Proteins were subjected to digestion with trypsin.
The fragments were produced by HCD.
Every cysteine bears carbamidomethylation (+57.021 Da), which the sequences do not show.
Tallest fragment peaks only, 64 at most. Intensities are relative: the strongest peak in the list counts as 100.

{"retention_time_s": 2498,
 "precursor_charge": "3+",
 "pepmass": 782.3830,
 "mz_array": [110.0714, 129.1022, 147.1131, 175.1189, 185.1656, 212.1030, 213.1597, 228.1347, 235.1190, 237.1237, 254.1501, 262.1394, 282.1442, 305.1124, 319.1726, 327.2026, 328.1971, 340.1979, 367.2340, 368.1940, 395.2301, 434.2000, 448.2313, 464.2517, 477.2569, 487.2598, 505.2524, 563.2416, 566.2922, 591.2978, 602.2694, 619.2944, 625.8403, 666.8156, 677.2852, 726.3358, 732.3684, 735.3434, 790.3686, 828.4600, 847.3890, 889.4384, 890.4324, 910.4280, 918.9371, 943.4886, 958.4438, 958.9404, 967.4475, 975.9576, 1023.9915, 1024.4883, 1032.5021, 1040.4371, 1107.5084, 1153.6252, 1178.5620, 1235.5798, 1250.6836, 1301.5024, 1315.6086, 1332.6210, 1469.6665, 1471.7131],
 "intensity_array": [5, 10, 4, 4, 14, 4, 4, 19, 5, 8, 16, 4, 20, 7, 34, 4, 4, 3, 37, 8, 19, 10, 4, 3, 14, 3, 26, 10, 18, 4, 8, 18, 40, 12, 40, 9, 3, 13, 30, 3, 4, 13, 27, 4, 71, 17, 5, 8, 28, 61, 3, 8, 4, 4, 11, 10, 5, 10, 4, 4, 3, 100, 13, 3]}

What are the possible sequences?
1. [Gln->pyro-Glu]-QAVINGPNVHPGASMVINEDGSR	0.99

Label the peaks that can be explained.
immonium H	110.0714
y1	175.1189
int VI-CO	185.1656
int PN	212.1030
int VI	213.1597
int IN	228.1347
int HP	235.1190
a3	254.1501
b3	282.1442
y3	319.1726
int VIN	327.2026
a4	367.2340
int GPNV	368.1940
b4	395.2301
y4	434.2000
int PNVH	448.2313
y5	563.2416
b6	566.2922
y13++	666.8156
y6	677.2852
y14-H2O++	726.3358
y14++	735.3434
y7	790.3686
y8	889.4384
y17++	890.4324
y18-NH3++	910.4280
y18++	918.9371
y19-NH3++	967.4475
y19++	975.9576
y20-NH3++	1023.9915
y20-NH3++ M+1	1024.4883
y20++	1032.5021
y10	1107.5084
y12	1235.5798
y13	1332.6210

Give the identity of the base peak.
m/z 1332.6210 represents y13, namely the last 13 residues (PGASMVINEDGSR), charge 1+.